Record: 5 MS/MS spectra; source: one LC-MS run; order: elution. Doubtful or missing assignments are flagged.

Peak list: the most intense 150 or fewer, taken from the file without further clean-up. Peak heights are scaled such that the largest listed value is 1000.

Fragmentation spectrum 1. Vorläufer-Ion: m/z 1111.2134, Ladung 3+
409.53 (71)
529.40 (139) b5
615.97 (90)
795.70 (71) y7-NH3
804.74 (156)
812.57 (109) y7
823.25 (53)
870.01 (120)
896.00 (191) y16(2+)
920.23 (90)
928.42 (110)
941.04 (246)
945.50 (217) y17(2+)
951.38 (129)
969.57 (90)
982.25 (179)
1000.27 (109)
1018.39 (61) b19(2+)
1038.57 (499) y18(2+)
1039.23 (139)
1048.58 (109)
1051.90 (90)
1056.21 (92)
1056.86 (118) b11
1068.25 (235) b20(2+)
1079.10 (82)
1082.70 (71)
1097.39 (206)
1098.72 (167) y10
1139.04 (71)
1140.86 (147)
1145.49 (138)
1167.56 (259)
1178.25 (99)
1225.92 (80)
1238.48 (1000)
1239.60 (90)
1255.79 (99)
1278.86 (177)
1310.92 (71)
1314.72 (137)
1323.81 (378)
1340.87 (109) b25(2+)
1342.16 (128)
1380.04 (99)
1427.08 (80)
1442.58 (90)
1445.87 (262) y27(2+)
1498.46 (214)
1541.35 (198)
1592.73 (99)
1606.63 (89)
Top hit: [Carbamyl]-AITISSALQAGTVWVNC[Carbamidomethyl]YGVVSAQC[Carbamidomethyl]PFGGFK
P(correct): 35%

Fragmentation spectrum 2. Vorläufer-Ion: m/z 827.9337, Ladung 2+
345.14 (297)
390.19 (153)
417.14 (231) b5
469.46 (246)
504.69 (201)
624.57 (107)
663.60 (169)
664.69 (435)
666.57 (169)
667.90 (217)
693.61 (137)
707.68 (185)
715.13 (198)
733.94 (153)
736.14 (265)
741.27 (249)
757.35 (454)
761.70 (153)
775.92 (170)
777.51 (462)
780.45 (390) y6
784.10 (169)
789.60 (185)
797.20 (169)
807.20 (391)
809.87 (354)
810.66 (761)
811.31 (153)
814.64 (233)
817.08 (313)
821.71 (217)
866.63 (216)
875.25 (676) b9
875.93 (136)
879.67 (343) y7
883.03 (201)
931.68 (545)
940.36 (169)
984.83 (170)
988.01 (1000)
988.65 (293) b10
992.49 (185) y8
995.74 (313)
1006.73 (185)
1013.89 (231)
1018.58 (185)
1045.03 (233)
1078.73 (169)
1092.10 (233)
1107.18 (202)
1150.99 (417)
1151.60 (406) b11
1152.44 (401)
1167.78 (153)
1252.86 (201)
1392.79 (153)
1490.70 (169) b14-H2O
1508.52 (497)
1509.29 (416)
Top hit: [Carbamyl]-GMGGAFVLVLYDEIK
P(correct): 45%
Could also be: [Carbamyl]-GMGGAFVLVLYDELK (45%)
Leucine and isoleucine cannot be told apart here.

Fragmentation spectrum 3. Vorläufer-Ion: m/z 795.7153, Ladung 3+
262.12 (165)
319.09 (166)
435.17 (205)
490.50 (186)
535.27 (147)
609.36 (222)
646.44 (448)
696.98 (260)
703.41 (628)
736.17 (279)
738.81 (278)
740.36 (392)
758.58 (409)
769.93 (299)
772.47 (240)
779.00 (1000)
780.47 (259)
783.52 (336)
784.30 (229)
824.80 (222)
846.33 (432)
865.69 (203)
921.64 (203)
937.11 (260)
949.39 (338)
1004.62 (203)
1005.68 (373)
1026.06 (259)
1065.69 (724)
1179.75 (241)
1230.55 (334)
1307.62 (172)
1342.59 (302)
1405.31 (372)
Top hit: none found

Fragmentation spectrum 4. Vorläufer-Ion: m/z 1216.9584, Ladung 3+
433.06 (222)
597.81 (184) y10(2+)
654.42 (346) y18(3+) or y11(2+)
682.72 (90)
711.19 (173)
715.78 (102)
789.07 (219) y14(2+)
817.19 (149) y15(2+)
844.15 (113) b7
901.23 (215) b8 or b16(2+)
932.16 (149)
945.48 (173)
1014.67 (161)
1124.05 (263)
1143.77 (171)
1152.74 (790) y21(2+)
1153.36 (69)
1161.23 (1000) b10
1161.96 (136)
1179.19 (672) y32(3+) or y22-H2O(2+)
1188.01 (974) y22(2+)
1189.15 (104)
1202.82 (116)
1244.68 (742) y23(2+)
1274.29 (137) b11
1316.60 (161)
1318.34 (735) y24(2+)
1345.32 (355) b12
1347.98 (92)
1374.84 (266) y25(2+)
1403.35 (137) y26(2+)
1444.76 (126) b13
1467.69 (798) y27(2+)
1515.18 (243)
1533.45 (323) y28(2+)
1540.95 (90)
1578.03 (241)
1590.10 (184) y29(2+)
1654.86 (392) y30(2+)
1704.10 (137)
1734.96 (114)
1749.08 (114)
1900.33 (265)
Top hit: [Carbamyl]-ALLENMEGLFLAVDEIVDGGVILESDPQQVVHR
P(correct): 85%
Formula: C160H258N42O53S
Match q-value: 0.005
Organism: Homo sapiens

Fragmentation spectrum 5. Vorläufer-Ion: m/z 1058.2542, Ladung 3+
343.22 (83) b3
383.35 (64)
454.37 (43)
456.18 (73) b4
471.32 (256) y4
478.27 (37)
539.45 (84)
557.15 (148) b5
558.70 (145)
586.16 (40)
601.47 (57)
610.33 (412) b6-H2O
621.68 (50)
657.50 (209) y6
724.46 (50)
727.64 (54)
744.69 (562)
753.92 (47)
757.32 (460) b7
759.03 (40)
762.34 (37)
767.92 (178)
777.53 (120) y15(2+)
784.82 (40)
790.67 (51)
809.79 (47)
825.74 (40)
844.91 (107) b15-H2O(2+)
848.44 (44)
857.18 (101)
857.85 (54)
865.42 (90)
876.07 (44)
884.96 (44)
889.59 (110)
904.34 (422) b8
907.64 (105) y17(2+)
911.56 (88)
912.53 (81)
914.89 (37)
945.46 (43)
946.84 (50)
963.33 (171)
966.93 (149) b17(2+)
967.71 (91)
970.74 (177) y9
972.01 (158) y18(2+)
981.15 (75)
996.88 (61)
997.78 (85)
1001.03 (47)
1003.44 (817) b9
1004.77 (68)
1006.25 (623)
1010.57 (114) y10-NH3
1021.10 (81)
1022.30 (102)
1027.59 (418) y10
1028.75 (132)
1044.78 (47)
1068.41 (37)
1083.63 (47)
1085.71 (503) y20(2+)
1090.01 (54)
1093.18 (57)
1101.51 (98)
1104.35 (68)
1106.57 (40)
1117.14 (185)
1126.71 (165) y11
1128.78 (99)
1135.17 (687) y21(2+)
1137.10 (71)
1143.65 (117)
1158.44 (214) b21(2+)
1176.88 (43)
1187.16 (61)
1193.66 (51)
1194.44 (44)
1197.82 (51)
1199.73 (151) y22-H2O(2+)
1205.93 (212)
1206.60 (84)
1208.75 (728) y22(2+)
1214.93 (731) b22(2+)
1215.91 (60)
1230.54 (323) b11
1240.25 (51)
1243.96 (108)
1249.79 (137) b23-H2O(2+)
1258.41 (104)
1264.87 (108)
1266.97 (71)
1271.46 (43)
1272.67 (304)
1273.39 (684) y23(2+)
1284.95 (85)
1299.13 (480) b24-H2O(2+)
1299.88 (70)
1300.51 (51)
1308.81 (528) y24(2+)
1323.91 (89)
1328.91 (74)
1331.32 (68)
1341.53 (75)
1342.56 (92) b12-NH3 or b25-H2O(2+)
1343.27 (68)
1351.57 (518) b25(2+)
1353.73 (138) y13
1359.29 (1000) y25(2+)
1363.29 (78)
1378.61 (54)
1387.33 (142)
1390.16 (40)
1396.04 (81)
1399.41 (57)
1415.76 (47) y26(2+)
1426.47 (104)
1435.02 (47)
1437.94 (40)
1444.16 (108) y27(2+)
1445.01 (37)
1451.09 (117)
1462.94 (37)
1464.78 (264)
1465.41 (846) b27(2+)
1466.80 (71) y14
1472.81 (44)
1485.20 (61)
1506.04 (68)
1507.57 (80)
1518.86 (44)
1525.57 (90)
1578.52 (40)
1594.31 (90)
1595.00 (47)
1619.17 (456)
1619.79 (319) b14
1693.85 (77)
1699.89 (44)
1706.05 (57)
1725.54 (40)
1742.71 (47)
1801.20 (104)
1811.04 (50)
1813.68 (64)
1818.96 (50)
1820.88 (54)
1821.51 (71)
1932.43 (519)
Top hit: [Carbamyl]-IEGLTAEFVNLEFLSLINVGLISVSNLPK
P(correct): 90%
Formula: C146H238N34O44
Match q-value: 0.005
Organism: Homo sapiens

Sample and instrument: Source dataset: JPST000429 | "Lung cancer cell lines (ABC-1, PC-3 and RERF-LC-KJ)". The specimen is from Homo sapiens. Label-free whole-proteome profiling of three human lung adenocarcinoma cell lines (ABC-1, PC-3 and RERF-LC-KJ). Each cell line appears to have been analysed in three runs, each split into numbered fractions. The sample: strain: PC-3; material: cells; health: lung adenocarcinoma. Enzyme used for proteolysis: trypsin. Instrument = LTQ Orbitrap; fragmentation = CID. Low-resolution MS/MS; allow 0.5 m/z on fragment masses.